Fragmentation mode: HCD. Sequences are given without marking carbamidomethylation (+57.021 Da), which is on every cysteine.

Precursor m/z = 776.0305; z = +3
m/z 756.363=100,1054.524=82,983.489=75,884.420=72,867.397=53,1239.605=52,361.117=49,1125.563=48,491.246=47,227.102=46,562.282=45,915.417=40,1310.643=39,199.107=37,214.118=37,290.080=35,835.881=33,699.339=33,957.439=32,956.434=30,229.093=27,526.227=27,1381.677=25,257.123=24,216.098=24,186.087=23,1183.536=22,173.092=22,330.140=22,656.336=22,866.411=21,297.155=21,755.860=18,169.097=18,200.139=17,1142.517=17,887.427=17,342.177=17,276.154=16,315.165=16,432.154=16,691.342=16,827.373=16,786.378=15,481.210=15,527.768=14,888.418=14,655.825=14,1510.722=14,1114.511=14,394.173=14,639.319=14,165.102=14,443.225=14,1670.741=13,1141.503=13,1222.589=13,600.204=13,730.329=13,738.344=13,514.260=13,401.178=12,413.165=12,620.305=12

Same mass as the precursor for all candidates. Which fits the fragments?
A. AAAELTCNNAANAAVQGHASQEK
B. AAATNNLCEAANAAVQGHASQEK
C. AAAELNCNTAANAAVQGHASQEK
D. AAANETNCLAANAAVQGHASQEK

B fits best.

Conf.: 99%
Fragment assignments: 173.09 internal AT | 186.09 internal AN | 214.12 b3 | 216.10 internal TN | 229.09 internal NN | 257.12 internal AAN | 276.15 y2 | 290.08 internal CE | 297.16 b4-H2O | 315.17 b4 | 330.14 internal TNN | 342.18 internal NNL | 361.12 internal CEA | 401.18 internal ATNN | 432.15 internal CEAA | 443.23 internal TNNL | 491.25 y4 | 526.23 b6-NH3 | 527.77 y10^2 | 562.28 y5 | 620.31 y12^2 | 655.83 y13^2 | 656.34 b7 | 691.34 y14^2 | 699.34 y6 | 738.34 y7-H2O | 755.86 y15^2 | 756.36 y7 | 827.37 y16-NH3^2 | 835.88 y16^2 | 866.41 y8-H2O | 867.40 y8-NH3 | 884.42 y8 | 983.49 y9 | 1054.52 y10 | 1125.56 y11 | 1222.59 y12-NH3 | 1239.61 y12 | 1310.64 y13 | 1381.68 y14 | 1510.72 y15 | 1670.74 y16
Probable second peptide in the scan: DRVAGESAEPEPEPEADYYAK, 3+, precursor 775.01. Ions: 786.38 b8 | 915.42 b9 | 956.43 y8 | 1141.50 b11